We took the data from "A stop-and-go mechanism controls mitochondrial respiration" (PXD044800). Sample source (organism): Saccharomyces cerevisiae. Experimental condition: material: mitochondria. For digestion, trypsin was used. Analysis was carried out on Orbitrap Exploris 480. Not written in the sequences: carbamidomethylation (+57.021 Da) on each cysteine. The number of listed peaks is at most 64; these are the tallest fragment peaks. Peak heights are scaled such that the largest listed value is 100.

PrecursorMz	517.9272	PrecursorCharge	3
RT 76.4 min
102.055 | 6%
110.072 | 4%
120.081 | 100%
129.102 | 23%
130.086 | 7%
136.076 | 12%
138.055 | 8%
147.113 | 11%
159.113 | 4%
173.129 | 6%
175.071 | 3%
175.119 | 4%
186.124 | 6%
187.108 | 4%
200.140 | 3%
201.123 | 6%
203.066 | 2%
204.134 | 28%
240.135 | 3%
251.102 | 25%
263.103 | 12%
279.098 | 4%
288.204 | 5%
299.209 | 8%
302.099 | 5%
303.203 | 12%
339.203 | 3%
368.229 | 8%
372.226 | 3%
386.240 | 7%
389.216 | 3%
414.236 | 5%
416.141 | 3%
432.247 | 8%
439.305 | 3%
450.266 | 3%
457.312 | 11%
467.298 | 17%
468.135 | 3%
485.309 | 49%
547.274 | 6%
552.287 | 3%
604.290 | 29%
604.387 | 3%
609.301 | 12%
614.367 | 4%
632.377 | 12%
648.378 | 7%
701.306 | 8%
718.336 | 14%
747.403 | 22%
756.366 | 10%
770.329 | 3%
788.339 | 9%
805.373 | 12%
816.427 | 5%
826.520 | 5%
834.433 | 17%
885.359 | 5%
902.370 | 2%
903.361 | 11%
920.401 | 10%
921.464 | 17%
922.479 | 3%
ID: KGISVFDSNGDEVGK - 99%
PTMs: none | Precursor mass error: +1.4 ppm | Explained intensity: 76% | Cleavages seen: 13 of 14 | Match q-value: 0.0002 | Measured neutral mass: 1550.760 Da | Order not fixed by the main ion series: K1-G2
Peak labels:
E immonium: 102.055
F immonium: 120.081
y1-H2O: 129.102
y1-NH3: 130.086
y1: 147.113
int. IS-CO: 173.129
int. DS-CO: 175.071
b2: 186.124
y2-NH3: 187.108
int. IS: 201.123
int. DS: 203.066
y2: 204.134
int. FD: 263.103
b3: 299.209
int. GDE: 302.099
y3: 303.203
b4-H2O: 368.229
b4: 386.240
y4-H2O: 414.236
int. NGDE: 416.141
y4: 432.247
a5: 457.312
b5-H2O: 467.298
b5: 485.309
y5: 547.274
y6: 604.290
b6-H2O: 614.367
b6: 632.377
y7-NH3: 701.306
y7: 718.336
b7: 747.403
y8-NH3: 788.339
y8: 805.373
b8-H2O: 816.427
b8: 834.433
y9-NH3: 903.361
y9: 920.401